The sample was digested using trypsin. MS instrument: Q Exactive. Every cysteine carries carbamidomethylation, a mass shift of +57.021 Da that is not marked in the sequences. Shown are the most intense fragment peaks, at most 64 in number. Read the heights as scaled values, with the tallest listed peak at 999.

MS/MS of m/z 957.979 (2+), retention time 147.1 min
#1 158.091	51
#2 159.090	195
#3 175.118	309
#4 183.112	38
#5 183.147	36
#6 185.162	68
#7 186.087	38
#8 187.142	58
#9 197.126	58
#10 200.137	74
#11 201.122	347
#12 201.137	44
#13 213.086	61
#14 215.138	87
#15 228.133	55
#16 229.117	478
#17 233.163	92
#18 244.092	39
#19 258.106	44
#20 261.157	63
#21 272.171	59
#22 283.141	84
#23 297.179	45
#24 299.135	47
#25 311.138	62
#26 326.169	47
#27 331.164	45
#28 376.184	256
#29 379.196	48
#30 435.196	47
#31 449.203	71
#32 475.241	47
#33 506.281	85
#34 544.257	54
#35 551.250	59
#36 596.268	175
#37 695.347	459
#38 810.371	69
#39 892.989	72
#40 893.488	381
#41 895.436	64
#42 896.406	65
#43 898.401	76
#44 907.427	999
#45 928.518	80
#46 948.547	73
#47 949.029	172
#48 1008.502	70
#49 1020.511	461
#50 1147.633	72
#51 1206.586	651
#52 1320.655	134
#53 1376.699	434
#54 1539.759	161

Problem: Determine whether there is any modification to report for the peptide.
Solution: No modification to report.

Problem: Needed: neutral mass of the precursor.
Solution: 1913.943 Da, obtained as 2 × (m/z − 1.00728).

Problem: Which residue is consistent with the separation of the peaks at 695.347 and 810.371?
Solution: The gap equals 115.024 and corresponds to aspartate (D), which has a residue mass of 115.027.

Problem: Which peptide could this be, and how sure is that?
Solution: DLFYGLWIPDLFMER
Probability: 0.99

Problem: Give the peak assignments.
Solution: 907.427 = y7, 1206.586 = y9, 229.117 = b2, 1020.511 = y8, 695.347 = y5, 1376.699 = y11, 201.122 = a2, 175.118 = y1, 376.184 = b3, 159.090 = W immonium, 596.268 = b5, 1539.759 = y12, 233.163 = int. LF-CO, 283.141 = int. FY-CO, 1008.502 = b8, 810.371 = y6, 895.436 = b7, 261.157 = int. LF, 311.138 = int. FY, 213.086 = int. PD, 158.091 = y1-NH3, 326.169 = int. IPD, 435.196 = y3